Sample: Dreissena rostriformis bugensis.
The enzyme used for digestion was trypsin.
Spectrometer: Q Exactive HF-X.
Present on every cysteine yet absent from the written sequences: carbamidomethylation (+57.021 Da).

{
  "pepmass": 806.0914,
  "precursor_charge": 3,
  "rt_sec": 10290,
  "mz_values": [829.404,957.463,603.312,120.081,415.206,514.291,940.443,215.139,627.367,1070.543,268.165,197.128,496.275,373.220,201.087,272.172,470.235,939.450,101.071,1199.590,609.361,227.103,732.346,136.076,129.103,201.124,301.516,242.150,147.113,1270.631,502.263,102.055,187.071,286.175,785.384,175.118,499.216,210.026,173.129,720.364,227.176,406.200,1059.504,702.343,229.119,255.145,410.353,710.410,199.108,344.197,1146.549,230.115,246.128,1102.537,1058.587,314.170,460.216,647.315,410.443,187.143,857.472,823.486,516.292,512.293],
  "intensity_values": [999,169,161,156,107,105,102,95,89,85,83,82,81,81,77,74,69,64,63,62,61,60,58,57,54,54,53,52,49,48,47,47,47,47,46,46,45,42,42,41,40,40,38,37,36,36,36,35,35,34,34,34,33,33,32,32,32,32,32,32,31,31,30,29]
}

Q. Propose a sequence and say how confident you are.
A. LTAIDILTFSAAEIQPETETPR
P(correct): 99%

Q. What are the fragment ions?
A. 175.12 (y1) | 272.17 (y2) | 373.22 (y3) | 502.26 (y4) | 603.31 (y5) | 732.35 (y6) | 829.40 (y7) | 415.21 (y7(2+)) | 957.46 (y8) | 1070.54 (y9) | 1199.59 (y10) | 1270.63 (y11) | 215.14 (b2) | 286.18 (b3) | 514.29 (b5) | 627.37 (b6) | 255.15 (y2-NH3) | 406.20 (y7-H2O(2+)) | 939.45 (y8-H2O) | 940.44 (y8-NH3) | 470.24 (y8-H2O(2+)) | 197.13 (b2-H2O) | 268.17 (b3-H2O) | 496.28 (b5-H2O) | 609.36 (b6-H2O) | 823.49 (b8-H2O) | 187.14 (a2) | 199.11 (int. TP) | 201.09 (int. AE) | 201.12 (int. ID-CO) | 227.10 (int. PE) | 227.18 (int. IL) | 229.12 (int. ID) | 230.12 (int. SAA) | 242.15 (int. IQ) | 314.17 (int. AEI) | 101.07 (imm. Q) | 102.06 (imm. E) | 120.08 (imm. F)

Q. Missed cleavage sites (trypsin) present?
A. Count: 0.